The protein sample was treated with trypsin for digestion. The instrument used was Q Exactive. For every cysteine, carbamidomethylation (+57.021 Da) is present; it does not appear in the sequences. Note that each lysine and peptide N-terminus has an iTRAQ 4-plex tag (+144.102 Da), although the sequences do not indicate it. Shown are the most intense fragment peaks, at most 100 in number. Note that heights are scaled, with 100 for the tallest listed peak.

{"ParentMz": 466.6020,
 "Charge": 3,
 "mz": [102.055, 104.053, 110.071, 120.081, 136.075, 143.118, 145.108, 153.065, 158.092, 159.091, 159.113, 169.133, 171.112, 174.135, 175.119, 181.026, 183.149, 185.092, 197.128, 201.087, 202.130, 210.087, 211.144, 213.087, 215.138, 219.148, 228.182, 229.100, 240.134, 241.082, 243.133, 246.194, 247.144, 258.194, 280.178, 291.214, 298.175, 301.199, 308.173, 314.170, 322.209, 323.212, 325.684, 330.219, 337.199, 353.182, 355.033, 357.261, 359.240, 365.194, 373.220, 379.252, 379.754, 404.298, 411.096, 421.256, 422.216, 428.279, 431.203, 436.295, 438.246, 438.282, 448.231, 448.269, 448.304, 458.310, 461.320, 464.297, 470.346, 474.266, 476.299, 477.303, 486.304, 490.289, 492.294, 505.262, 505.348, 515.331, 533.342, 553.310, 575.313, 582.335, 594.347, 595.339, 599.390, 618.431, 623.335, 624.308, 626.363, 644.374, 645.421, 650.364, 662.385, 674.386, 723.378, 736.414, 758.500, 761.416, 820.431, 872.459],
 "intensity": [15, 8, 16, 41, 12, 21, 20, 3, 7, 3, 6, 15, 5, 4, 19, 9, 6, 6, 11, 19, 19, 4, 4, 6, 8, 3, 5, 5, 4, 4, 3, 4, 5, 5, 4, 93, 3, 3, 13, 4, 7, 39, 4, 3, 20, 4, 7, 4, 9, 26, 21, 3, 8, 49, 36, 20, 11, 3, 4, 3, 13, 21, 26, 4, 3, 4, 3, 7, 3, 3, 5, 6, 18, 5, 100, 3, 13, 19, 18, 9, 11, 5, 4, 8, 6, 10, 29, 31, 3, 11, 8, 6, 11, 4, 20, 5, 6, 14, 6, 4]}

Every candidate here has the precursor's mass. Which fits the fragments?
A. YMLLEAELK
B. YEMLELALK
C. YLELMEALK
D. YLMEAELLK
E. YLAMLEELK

Best fit: E
Matched b and y ion counts: 4 for A, 4 for B, 4 for C, 5 for D and 9 for E.

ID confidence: 0.99
Explained peaks: 291.21 (y1), 404.30 (y2), 533.34 (y3), 662.39 (y4), 308.17 (b1), 421.26 (b2), 492.29 (b3), 623.34 (b4), 736.41 (b5), 515.33 (y3-H2O), 644.37 (y4-H2O), 280.18 (a1), 464.30 (a3), 595.34 (a4), 102.06 (imm E), 104.05 (imm M), 136.08 (imm Y), 145.11 (cleaved tag)